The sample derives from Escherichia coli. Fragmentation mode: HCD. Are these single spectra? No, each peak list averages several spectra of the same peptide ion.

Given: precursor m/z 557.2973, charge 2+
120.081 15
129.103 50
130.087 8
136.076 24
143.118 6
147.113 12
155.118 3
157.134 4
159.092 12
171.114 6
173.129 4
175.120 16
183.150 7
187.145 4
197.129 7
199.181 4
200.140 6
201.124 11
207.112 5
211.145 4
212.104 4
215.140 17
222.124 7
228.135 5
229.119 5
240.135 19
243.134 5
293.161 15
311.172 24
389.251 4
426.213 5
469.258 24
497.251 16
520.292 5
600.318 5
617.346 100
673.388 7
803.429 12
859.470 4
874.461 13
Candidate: Q[Gln->pyro-Glu]KAWPMTLR
Match confidence: 0.99
PTMs: cyclisation to pyroglutamate on Q1
Chemical formula: C51H80N14O12S
Monoisotopic mass: 1112.5801 Da
Matched intensity: 60%
Backbone bonds with an ion: 6 of 8
Matched peaks:
617.35 → y5
311.17 → b3
469.26 → a4
240.14 → b2
215.14 → internal-TL
497.25 → b4
175.12 → y1
293.16 → b3-H2O
874.46 → y7
159.09 → imm. W
803.43 → y6
197.13 → internal-TL-H2O
222.12 → b2-H2O
200.14 → internal-KA
520.29 → y4
600.32 → y5-NH3
187.15 → internal-TL-CO
389.25 → y3